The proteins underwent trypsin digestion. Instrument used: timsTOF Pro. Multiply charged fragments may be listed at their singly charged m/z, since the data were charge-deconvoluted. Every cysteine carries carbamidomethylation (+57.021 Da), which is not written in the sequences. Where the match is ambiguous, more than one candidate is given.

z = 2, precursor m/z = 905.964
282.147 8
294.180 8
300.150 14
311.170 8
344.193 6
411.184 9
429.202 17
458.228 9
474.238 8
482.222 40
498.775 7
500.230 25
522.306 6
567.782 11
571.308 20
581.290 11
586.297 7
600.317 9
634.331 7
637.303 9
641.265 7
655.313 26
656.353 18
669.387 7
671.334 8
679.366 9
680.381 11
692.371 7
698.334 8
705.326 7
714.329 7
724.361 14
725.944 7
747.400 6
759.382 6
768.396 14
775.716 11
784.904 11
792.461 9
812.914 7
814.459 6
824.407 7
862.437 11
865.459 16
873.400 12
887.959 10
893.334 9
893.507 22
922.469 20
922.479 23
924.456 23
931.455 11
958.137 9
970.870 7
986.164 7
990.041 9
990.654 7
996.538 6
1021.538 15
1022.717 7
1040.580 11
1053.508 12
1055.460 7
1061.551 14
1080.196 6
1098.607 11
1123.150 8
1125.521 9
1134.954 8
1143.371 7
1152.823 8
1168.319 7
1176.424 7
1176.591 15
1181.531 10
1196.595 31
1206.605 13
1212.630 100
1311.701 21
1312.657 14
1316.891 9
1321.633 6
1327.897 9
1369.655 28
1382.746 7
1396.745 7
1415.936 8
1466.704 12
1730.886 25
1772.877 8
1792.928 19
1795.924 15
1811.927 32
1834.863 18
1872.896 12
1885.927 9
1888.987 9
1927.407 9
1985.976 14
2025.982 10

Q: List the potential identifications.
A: EIGEAVN(deam)GFTLTNAVFK
Confidence: 0.99
Other contenders: none

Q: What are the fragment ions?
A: [(282.147, "b3-18"), (294.180, "y2"), (300.150, "b3"), (411.184, "b4-18"), (429.202, "b4"), (482.222, "b5-18"), (500.230, "b5"), (581.290, "b6-18"), (656.353, "y12(2+)"), (679.366, "y6"), (714.329, "b7"), (747.400, "y14-18(2+)"), (784.904, "y15(2+)"), (792.461, "y7"), (893.507, "y8"), (1040.580, "y9"), (1212.630, "y11"), (1311.701, "y12"), (1382.746, "y13")]

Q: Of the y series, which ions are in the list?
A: y2, y6, y7, y8, y9, y11, y12, y13 and y15.

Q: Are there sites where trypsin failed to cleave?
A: No missed sites.